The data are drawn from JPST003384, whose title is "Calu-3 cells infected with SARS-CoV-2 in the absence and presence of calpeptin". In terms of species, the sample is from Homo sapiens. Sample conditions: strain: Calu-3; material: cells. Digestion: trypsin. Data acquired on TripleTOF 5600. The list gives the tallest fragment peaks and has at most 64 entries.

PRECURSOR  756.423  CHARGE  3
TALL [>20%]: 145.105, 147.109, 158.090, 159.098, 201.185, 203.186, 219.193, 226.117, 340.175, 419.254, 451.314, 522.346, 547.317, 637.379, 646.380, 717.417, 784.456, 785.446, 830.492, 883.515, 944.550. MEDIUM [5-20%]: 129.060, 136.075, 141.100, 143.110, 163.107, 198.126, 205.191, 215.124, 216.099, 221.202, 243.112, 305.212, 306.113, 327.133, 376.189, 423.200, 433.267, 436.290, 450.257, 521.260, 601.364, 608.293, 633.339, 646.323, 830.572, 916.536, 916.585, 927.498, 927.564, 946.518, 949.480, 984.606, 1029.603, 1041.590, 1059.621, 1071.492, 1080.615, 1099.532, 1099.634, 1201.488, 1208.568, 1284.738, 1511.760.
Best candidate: [iTRAQ8plex]-NQVALNPQNTVFDAK[iTRAQ8plex]
How sure: 99%
Modifications: an iTRAQ 8-plex tag on the N-terminus and an iTRAQ 8-plex tag on K15; Share of listed intensity explained: 53%; Cleavages seen: 12 of 14; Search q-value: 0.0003; Species: Homo sapiens; Neutral mass: 2266.247 Da; Stretches of unproven order: Q8-T10
What each peak is: {"PQ internal": 226.12, "whole tag": 305.21, "b1": 419.25, "y1": 451.31, "y2": 522.35, "b2": 547.32, "y3": 637.38, "b3": 646.38, "b4": 717.42, "y4": 784.46, "b5": 830.49, "y5": 883.52, "b6": 944.55, "b7": 1041.59, "y7-H2O": 1080.62}